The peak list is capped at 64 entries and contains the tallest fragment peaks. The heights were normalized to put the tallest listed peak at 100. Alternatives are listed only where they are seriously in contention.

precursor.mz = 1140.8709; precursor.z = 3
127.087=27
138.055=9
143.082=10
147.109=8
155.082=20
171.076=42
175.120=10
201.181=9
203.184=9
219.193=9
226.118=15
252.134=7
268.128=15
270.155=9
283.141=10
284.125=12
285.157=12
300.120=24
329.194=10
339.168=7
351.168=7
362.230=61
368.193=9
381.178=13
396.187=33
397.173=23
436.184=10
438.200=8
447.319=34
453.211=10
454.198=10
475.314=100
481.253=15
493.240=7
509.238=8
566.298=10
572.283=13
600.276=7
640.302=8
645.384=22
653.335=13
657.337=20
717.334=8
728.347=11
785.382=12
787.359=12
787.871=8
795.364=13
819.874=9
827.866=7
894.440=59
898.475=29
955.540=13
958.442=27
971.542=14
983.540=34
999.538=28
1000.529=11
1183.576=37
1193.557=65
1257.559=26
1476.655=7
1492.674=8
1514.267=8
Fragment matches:
y1	175.120
int. GPP	252.134
int. P(+15.99)GP	268.128
int. GPQ	283.141
int. P(+15.99)GP(+15.99)	284.125
int. GEP(+15.99)	300.120
y3	329.194
int. AP(+15.99)GP	339.168
b1	362.230
int. PPGE	381.178
int. P(+15.99)GPQ	396.187
int. P(+15.99)GP(+15.99)P(+15.99)	397.173
a2	447.319
int. P(+15.99)GPQG	453.211
b2	475.314
int. P(+15.99)GAP(+15.99)GP	509.238
int. P(+15.99)GPQGF	600.276
b4	645.384
y7-CH4SO	653.335
y7	717.334
y10-CH4SO	894.440
y10	958.442
a8	971.542
b8	999.538
y13-CH4SO	1193.557
y13	1257.559
Sequences that fit:
  (+304.21)-GLP(+15.99)GP(+15.99)P(+15.99)GAP(+15.99)GPQGFQGPPGEP(+15.99)GEP(+15.99)GASGPM(+15.99)GPR [15%]
  (+304.21)-GLP(+15.99)GP(+15.99)PGAP(+15.99)GPQGFQGPP(+15.99)GEP(+15.99)GEP(+15.99)GASGPM(+15.99)GPR [10%]
  (+304.21)-GLP(+15.99)GPP(+15.99)GAP(+15.99)GPQGFQGP(+15.99)PGEP(+15.99)GEP(+15.99)GASGPM(+15.99)GPR [10%]
The doubt is over which residue is modified.

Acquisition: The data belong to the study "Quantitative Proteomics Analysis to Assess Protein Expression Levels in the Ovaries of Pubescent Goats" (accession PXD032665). The sample was obtained from Capra hircus. Sample conditions: strain: Anhui white goat; material: ovary; itraq mix: prepubertal and pubertal ovaries. Proteins were proteolysed with trypsin. The measurements were made on Q Exactive HF.